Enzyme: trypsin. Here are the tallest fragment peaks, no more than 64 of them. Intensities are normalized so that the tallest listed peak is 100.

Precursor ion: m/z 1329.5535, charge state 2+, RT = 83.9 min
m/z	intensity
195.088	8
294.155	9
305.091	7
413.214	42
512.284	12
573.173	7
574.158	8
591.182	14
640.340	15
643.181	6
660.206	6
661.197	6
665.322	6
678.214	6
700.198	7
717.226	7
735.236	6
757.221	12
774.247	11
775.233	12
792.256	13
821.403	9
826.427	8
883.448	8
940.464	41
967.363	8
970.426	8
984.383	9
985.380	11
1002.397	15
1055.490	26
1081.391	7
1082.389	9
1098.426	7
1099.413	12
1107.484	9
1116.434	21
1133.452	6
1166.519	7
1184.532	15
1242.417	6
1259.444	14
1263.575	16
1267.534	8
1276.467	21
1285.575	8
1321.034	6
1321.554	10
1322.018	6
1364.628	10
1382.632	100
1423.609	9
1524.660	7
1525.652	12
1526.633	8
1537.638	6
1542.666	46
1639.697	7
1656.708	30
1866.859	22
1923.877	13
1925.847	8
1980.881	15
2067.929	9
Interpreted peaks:
- y13, 1382.632
- y14, 1542.666
- y4, 413.214
- y9, 940.464
- y15, 1656.708
- y10, 1055.490
- y17, 1866.859
- b12, 1116.434
- b13, 1276.467
- b11, 1002.397
- y6, 640.340
- y19, 1980.881
- y11, 1184.532
- b6, 591.182
- b13-17, 1259.444
- b9, 792.256
- y18, 1923.877
- y14-17, 1525.652
- b12-17, 1099.413
- b9-17, 775.233
- y5, 512.284
- b11-17, 985.380
- b9-18, 774.247
- y13-18, 1364.628
- b11-18, 984.383
- int VHG, 294.155
- y20, 2067.929
- y12, 1285.575
- y7, 826.427
- b6-17, 574.158
- y8, 883.448
- int HG, 195.088
- y15-17, 1639.697
- y11-18, 1166.519
- b3, 305.091
- b12-18, 1098.426
- y14-18, 1524.660
- b6-18, 573.173
- b8-18, 717.226
- b7-17, 661.197
- prec-17^2, 1321.034
- b7-18, 660.206
- b7, 678.214
- b8, 735.236
Hits:
  SGC(cam)NGDSGGPLNC(cam)PTEDGGWQVHGVT, 99%
Mods: carbamidomethylation on C3 and carbamidomethylation on C13 | Error: +2.0 ppm | Explained intensity: 81% | Cleavages seen: 17 of 25 | Measured neutral mass: 2657.092 Da | Residues whose order the peaks leave open: S1-C3, N4-D6, P10-L11, H23-T26